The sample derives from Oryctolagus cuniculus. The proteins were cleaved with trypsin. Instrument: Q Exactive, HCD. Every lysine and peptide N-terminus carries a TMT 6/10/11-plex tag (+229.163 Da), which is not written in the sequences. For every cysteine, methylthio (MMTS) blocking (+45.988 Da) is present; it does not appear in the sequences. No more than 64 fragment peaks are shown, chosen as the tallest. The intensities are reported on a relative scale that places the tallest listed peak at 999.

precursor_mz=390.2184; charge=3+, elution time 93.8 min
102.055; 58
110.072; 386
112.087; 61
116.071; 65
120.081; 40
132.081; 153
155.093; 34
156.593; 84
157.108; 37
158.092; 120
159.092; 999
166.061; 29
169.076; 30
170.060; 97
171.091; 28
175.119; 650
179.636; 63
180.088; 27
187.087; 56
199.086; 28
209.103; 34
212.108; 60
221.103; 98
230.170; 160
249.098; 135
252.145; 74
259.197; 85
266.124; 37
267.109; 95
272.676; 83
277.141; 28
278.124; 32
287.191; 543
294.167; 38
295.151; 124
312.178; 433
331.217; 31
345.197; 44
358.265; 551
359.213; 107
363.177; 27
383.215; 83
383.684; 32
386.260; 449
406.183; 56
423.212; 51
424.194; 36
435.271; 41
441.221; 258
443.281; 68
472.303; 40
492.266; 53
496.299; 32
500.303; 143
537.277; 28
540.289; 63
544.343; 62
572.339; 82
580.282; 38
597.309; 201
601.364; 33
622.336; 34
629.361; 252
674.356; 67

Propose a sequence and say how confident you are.
1. GVWGVEHR (prob. 0.99)

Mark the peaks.
* 175.119 = y1
* 312.178 = y2
* 156.593 = y2(2+)
* 441.221 = y3
* 540.289 = y4
* 597.309 = y5
* 287.191 = b1
* 386.260 = b2
* 572.339 = b3
* 629.361 = b4
* 157.108 = y1-18
* 158.092 = y1-17
* 294.167 = y2-18
* 295.151 = y2-17
* 423.212 = y3-18
* 424.194 = y3-17
* 212.108 = y3-18(2+)
* 580.282 = y5-17
* 383.684 = y6-17(2+)
* 259.197 = a1
* 358.265 = a2
* 544.343 = a3
* 601.364 = a4
* 249.098 = int(EH-18)
* 267.109 = int(EH)
* 102.055 = immonium E
* 110.072 = immonium H
* 112.087 = immonium R-17
* 159.092 = immonium W
* 230.170 = whole tag